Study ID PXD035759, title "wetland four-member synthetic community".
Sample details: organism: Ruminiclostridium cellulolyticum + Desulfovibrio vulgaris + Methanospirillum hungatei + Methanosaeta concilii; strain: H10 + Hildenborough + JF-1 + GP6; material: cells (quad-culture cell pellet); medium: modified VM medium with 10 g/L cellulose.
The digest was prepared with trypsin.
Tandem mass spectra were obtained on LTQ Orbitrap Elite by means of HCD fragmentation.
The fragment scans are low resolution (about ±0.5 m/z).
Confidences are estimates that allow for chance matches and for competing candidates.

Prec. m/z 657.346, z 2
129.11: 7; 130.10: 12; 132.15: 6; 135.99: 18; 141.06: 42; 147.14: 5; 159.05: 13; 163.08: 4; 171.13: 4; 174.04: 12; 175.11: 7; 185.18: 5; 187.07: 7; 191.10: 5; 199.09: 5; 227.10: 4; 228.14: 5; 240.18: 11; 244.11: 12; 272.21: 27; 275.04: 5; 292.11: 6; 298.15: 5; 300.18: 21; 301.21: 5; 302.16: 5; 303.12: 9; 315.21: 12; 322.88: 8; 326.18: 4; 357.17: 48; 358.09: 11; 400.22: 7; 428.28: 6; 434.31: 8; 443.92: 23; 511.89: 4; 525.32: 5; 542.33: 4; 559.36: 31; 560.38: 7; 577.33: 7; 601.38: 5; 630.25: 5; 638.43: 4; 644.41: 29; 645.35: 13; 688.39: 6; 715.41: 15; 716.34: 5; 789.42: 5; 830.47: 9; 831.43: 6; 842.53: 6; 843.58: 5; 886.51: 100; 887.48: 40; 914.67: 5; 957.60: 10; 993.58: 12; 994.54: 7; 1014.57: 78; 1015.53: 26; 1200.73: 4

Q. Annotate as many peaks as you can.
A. 175.11 y1+, 559.36 y5+, 688.39 y6+, 789.42 y7+, 886.51 y8+, 443.92 y8++, 957.60 y9+, 1014.57 y10+, 1200.73 y11+, 300.18 b2+, 357.17 b3+, 428.28 b4+, 525.32 b5+, 542.33 y5-NH3+, 272.21 a2+, 400.22 a4+, 159.05 imm. W, 358.09 b3+ isotope, 560.38 y5+ isotope, 887.48 y8+ isotope, 1015.53 y10+ isotope

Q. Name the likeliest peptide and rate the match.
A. IWGAPTEPSVTR
P(correct): 0.99

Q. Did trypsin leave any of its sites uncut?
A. Missed sites: 0.

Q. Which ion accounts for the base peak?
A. That peak, m/z 886.51, is y8+: the last 8 residues (PTEPSVTR), charge 1+.

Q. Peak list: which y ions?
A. y1, y5, y6, y7, y8, y9, y10 and y11.

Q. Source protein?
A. cellulase (Ccel_1298, B8I0S8, Ruminiclostridium cellulolyticum), residues 405 to 416.